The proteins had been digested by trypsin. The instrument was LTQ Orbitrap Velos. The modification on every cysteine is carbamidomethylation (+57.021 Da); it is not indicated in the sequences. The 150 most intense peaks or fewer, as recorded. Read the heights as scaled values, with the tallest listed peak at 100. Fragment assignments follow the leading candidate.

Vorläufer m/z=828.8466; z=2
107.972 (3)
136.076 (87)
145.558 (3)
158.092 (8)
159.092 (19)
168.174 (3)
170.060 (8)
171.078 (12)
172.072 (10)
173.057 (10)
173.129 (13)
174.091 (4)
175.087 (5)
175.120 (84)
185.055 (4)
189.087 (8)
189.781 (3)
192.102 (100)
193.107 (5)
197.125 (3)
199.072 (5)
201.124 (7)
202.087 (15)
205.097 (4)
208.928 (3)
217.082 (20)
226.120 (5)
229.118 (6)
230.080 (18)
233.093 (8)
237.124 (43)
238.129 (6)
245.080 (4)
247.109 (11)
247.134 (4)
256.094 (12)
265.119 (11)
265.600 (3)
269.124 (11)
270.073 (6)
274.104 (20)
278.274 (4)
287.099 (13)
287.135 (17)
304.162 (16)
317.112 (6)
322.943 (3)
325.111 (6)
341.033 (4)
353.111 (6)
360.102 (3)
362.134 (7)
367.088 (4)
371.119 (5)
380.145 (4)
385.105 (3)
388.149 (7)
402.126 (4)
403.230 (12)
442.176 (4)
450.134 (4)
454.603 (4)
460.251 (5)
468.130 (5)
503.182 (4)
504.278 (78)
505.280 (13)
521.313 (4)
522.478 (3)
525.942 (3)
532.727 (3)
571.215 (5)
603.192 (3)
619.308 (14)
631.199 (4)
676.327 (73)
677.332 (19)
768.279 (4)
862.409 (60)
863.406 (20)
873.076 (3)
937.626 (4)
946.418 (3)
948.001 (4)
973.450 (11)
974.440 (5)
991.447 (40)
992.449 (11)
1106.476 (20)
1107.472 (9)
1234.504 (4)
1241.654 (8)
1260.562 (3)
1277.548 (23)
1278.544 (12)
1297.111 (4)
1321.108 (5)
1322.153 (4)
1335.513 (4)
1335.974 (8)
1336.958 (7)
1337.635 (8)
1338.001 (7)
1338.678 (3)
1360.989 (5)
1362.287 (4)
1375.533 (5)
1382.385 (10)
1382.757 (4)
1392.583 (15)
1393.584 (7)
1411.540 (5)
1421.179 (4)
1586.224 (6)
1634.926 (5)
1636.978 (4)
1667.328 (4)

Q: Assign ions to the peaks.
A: 136.076: imm Y, 158.092: y1-NH3, 159.092: imm W, 172.072: int GN, 173.057: int DG, 173.129: int TV-CO, 175.120: y1, 189.087: int TD-CO, 199.072: int TD-H2O, 201.124: int TV, 217.082: int TD, 229.118: int VE, 237.124: a2, 238.129: a2+i, 247.109: b2-H2O, 256.094: int TDG-H2O, 265.119: b2, 274.104: int TDG, 287.099: int DGN, 287.135: y2-NH3, 304.162: y2, 362.134: b3-H2O, 380.145: b3, 388.149: int TDGN, 402.126: int DGND, 403.230: y3, 504.278: y4, 505.280: y4+i, 619.308: y5, 676.327: y6, 677.332: y6+i, 862.409: y7, 863.406: y7+i, 973.450: y8-H2O, 991.447: y8, 992.449: y8+i, 1106.476: y9, 1107.472: y9+i, 1277.548: y11, 1278.544: y11+i, 1335.513: b12-H2O, 1375.533: y12-NH3, 1392.583: y12, 1393.584: y12+i

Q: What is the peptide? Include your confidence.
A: YTDGNDEWGDTVER
Est. probability: 0.99
Alternatives: none in contention

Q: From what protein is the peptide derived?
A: Small heat shock protein 24.1 (G3GAE5), residues 93 to 106 (shared; other genes: 1).